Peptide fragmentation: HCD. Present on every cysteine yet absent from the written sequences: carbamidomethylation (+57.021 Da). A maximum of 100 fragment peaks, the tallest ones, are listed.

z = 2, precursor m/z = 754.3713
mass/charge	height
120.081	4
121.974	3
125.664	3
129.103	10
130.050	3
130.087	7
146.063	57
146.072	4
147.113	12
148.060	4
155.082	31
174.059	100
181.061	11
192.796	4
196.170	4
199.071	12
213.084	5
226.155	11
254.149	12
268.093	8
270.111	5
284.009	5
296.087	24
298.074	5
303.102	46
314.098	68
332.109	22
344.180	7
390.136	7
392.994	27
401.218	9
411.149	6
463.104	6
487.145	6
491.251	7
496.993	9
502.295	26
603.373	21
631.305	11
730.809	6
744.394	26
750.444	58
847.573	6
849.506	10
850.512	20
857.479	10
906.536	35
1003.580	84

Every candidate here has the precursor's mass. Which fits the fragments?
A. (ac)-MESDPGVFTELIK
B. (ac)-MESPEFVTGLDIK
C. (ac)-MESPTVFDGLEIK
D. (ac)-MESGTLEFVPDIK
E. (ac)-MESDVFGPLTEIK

(ac)-MESDPGVFTELIK, listed as A. Matched ions (b and y): 10 for A, 4 for B, 4 for C, 4 for D and 7 for E.

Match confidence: high, 99%
Assignments: 120.081 is imm. F, 129.103 is y1-H2O, 130.087 is y1-NH3, 146.063 is a1, 147.113 is y1, 155.082 is internal PG, 174.059 is b1, 254.149 is internal PGV, 270.111 is internal DPG, 303.102 is b2, 314.098 is internal ESD-H2O, 332.109 is internal ESD, 344.180 is internal TEL, 390.136 is b3, 401.218 is internal PGVF, 487.145 is b4-H2O, 491.251 is internal FTEL, 502.295 is y9++, 603.373 is y5, 750.444 is y6, 849.506 is y7, 906.536 is y8, 1003.580 is y9